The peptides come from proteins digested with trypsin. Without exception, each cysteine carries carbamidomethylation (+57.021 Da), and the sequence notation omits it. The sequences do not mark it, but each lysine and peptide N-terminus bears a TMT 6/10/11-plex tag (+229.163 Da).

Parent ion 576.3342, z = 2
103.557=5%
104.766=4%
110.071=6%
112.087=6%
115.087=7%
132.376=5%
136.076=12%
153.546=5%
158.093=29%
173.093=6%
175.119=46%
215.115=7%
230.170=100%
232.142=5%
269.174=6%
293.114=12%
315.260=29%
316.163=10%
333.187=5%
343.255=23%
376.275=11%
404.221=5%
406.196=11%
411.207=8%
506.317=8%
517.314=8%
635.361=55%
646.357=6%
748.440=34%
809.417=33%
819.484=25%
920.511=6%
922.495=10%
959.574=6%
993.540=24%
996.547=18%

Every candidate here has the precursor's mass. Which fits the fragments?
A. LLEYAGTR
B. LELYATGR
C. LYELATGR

LYELATGR, labeled C. In terms of matched b and y ions, the counts are 7 for A, 9 for B and 13 for C.

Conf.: 0.99
Peak labels: y1 (175.119) | y2 (232.142) | y3 (333.187) | y4 (404.221) | y5 (517.314) | y6 (646.357) | y7 (809.417) | b1 (343.255) | b2 (506.317) | b3 (635.361) | b4 (748.440) | b5 (819.484) | b6 (920.511) | y1-NH3 (158.093) | y2-NH3 (215.115) | y3-NH3 (316.163) | a1 (315.260) | internal AT (173.093) | internal YE (293.114) | internal YEL (406.196) | R-NH3 immonium (112.087) | Y immonium (136.076) | intact tag (230.170)